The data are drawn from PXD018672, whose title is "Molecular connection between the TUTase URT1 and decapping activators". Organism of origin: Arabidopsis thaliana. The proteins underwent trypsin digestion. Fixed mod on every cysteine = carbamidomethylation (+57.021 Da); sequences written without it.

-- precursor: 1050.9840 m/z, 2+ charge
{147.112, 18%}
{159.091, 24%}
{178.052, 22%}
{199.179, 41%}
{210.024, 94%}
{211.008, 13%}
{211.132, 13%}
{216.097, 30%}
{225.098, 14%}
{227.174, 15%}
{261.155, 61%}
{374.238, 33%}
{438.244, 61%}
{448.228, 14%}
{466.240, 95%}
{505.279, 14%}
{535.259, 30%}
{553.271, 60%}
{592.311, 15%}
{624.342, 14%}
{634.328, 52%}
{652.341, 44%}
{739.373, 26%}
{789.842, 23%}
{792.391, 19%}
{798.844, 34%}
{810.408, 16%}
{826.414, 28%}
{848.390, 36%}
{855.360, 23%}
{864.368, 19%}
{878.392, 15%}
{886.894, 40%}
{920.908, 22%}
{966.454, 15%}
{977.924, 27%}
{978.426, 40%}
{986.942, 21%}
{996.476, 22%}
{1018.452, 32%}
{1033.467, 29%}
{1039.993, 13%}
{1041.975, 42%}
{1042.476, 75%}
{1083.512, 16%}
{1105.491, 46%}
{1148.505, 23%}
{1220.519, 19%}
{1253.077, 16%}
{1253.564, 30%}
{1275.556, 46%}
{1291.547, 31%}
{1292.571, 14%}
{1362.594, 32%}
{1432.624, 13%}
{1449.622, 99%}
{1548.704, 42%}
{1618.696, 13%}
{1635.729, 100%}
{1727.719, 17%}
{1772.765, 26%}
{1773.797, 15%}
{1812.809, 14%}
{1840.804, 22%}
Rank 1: GASLHSVSAADAADSFSMLNK, carrying a sodium ion in place of a proton (+21.982 Da) at an undetermined site
How sure: probable
Other contenders: none in contention
Observed mass: 2099.953 Da
Annotated peaks: 147.112 [y1+]; 216.097 [b3+]; 225.098 [int HS]; 261.155 [y2+]; 374.238 [y3+]; 438.244 [a5+]; 448.228 [b5-H2O+]; 466.240 [b5+]; 505.279 [y4+]; 535.259 [b6-H2O+]; 553.271 [b6+]; 592.311 [y5+]; 624.342 [a7+]; 634.328 [b7-H2O+]; 652.341 [b7+]; 739.373 [b8+]; 789.842 [b17-H2O++]; 792.391 [b9-H2O+]; 798.844 [b17++]; 810.408 [b9+]; 826.414 [y7+]; 855.360 [b18-H2O++]; 864.368 [b18++]; 878.392 [y17-NH3++]; 886.894 [y17++]; 920.908 [b19++]; 977.924 [b20++]; 978.426 [y19-NH3++]; 986.942 [y19++]; 996.476 [b11+]; 1041.975 [prec-H2O++]; 1042.476 [prec-NH3++]; 1105.491 [y10+]; 1220.519 [y11+]; 1275.556 [b14+]; 1291.547 [y12+]; 1362.594 [b15+]; 1449.622 [y14+]; 1548.704 [y15+]; 1618.696 [y16-NH3+]; 1635.729 [y16+]; 1727.719 [b18+]; 1772.765 [y17+]; 1812.809 [a19+]; 1840.804 [b19+]